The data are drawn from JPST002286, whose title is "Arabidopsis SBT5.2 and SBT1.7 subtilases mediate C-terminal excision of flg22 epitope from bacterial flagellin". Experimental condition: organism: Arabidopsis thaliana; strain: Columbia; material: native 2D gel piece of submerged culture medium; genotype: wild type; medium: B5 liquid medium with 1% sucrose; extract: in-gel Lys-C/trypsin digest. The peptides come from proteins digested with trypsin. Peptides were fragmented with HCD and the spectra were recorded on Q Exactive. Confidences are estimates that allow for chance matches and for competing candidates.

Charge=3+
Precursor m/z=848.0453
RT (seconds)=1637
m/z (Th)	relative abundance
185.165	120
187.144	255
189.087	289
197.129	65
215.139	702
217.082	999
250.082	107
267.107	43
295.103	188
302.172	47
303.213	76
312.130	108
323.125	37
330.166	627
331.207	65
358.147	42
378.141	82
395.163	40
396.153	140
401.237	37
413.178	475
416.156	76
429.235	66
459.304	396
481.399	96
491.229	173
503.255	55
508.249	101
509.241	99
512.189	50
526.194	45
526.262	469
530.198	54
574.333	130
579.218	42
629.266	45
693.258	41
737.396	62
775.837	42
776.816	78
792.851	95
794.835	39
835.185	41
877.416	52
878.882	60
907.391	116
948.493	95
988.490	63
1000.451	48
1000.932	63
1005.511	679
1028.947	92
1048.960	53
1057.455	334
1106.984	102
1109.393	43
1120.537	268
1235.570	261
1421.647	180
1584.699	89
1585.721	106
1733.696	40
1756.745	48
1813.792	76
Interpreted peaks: 303.21 = y2; 459.30 = y4; 574.33 = y5; 737.40 = y6; 948.49 = y8; 1005.51 = y9; 503.26 = y9++; 1120.54 = y10; 1235.57 = y11; 1421.65 = y12; 1584.70 = y13; 792.85 = y13++; 1756.75 = y15; 878.88 = y15++; 1813.79 = y16; 907.39 = y16++; 1000.45 = y17++; 1028.95 = y18++; 1057.46 = y19++; 1106.98 = y20++; 217.08 = b2; 330.17 = b3; 429.24 = b4; 988.49 = y9-NH3; 1048.96 = y19-NH3++; 189.09 = a2; 302.17 = a3; 401.24 = a4; 416.16 = int(WGGD)
Possible identities: {"SELVGGWGGDYWDDGPNYDGVRK": "99%"}
Modified residues: none; Elemental formula: C113H156N30O38; Calculated monoisotopic mass: 2541.1197 Da; Precursor error: -2.2 ppm; Share of listed intensity explained: 57%; Cleavages seen: 17 of 22; Precursor neutral mass: 2541.114 Da; Stretches of unproven order: S1-E2, G9-D10, P16-N17, G20-V21, R22-K23